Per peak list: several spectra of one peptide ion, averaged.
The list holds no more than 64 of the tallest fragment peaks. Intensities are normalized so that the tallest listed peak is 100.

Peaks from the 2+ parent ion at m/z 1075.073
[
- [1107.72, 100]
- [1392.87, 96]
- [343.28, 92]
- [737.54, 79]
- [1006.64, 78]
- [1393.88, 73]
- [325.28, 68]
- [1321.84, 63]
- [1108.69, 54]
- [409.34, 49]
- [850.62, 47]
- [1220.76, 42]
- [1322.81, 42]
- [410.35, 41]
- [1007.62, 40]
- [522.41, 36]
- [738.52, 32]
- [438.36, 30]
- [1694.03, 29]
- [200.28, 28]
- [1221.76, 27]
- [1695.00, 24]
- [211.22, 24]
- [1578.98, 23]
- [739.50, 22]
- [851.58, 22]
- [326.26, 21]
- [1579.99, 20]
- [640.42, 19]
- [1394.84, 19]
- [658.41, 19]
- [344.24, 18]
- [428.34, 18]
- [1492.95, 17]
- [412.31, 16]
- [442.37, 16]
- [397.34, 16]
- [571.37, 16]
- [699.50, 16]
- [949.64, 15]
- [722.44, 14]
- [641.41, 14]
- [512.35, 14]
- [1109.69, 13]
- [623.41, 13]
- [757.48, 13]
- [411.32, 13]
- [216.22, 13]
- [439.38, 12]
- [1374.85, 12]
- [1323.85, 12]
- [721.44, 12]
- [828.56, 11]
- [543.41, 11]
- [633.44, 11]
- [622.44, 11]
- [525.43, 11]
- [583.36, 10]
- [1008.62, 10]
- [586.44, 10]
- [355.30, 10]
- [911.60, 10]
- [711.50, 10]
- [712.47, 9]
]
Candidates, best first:
1. EVNIDSVATLTGVISQIFDK 0.99
Share of listed intensity explained: 75%
Order not shown by the fragments: E1-N3, S15-Q16, F18-K20
Fragment assignments:
[
- [1107.72, 100] <y10>
- [1392.87, 96] <y13>
- [343.28, 92] <b3>
- [737.54, 79] <y6>
- [1006.64, 78] <y9>
- [1393.88, 73] <y13 isotope>
- [325.28, 68] <b3-H2O>
- [1321.84, 63] <y12>
- [1108.69, 54] <y10 isotope>
- [409.34, 49] <y3>
- [850.62, 47] <y7>
- [1220.76, 42] <y11>
- [1322.81, 42] <y12 isotope>
- [410.35, 41] <?>
- [1007.62, 40] <y9 isotope>
- [522.41, 36] <y4>
- [738.52, 32] <y6 isotope>
- [438.36, 30] <b4-H2O>
- [1694.03, 29] <y16>
- [200.28, 28] <?>
- [1221.76, 27] <y11 isotope>
- [1695.00, 24] <y16 isotope>
- [211.22, 24] <b2-H2O>
- [1578.98, 23] <y15>
- [739.50, 22] <?>
- [851.58, 22] <y7 isotope>
- [326.26, 21] <?>
- [1579.99, 20] <y15 isotope>
- [640.42, 19] <b6-H2O>
- [1394.84, 19] <?>
- [658.41, 19] <b6>
- [344.24, 18] <?>
- [428.34, 18] <a4>
- [1492.95, 17] <?>
- [412.31, 16] <?>
- [442.37, 16] <?>
- [397.34, 16] <?>
- [571.37, 16] <b5>
- [699.50, 16] <?>
- [949.64, 15] <y8>
- [722.44, 14] <?>
- [641.41, 14] <?>
- [512.35, 14] <?>
- [1109.69, 13] <?>
- [623.41, 13] <?>
- [757.48, 13] <b7>
- [411.32, 13] <?>
- [216.22, 13] <?>
- [439.38, 12] <?>
- [1374.85, 12] <y13-H2O>
- [1323.85, 12] <?>
- [721.44, 12] <?>
- [828.56, 11] <b8>
- [543.41, 11] <a5>
- [633.44, 11] <y5-NH3>
- [622.44, 11] <?>
- [525.43, 11] <?>
- [583.36, 10] <?>
- [1008.62, 10] <?>
- [586.44, 10] <?>
- [355.30, 10] <?>
- [911.60, 10] <b9-H2O>
- [711.50, 10] <?>
- [712.47, 9] <?>
]

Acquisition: organism=Zea mays. Fragmentation was done with HCD. The fragment scans are low resolution (about ±0.5 m/z).